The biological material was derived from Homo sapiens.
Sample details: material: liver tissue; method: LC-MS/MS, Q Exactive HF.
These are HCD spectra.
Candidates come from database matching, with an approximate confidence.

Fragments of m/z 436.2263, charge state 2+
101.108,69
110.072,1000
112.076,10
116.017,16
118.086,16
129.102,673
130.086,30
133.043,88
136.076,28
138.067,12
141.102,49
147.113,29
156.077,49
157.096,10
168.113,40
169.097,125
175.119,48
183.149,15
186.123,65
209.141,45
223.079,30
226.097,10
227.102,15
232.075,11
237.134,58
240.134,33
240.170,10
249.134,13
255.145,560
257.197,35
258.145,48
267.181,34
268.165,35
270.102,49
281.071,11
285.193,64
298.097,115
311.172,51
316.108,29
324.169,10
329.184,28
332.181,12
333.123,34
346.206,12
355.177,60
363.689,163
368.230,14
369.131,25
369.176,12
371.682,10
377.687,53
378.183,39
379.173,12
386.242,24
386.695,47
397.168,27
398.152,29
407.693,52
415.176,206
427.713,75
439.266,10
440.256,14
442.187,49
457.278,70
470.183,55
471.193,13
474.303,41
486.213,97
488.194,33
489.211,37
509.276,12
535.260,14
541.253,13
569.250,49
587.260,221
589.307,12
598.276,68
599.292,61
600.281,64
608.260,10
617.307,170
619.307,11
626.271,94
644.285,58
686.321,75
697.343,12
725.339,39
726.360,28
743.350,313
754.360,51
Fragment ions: [(110.072, "immonium H"), (129.102, "internal GV-CO"), (255.145, "y2"), (743.350, "y7"), (587.260, "y5"), (415.176, "y3"), (617.307, "b6"), (169.097, "b2-NH3"), (298.097, "internal C[+57.0215]H"), (486.213, "y4"), (133.043, "immonium C(cam)"), (686.321, "y6"), (427.713, "precursor-NH3^2"), (457.278, "b5"), (101.108, "a1"), (186.123, "b2"), (600.281, "b6-NH3"), (285.193, "b3"), (599.292, "b6-H2O"), (237.134, "y2-H2O"), (470.183, "internal TAC[+57.0215]H"), (377.687, "b7^2"), (754.360, "b7"), (270.102, "internal C[+57.0215]H-CO"), (569.250, "y5-H2O"), (258.145, "internal GVT"), (168.113, "b2-H2O"), (725.339, "y7-H2O"), (268.165, "b3-NH3"), (257.197, "a3"), (267.181, "b3-H2O"), (333.123, "internal TAC[+57.0215]"), (240.134, "internal GVT-H2O"), (329.184, "internal GVTA"), (397.168, "y3-H2O"), (369.131, "internal AC[+57.0215]H"), (386.242, "b4"), (118.086, "y1"), (368.230, "b4-H2O"), (369.176, "b7-NH3^2"), (232.075, "internal AC[+57.0215]"), (439.266, "b5-H2O"), (157.096, "internal GV")]
Peptide call: KGVTAC[+57.0215]HV
Est. probability: 99%
Modifications: carbamidomethylation on C6; Chemical formula: C36H62N12O11S; From protein: Thiosulfate sulfurtransferase (TST, Q16762); Precursor neutral mass: 870.438 Da; Order taken from the database: none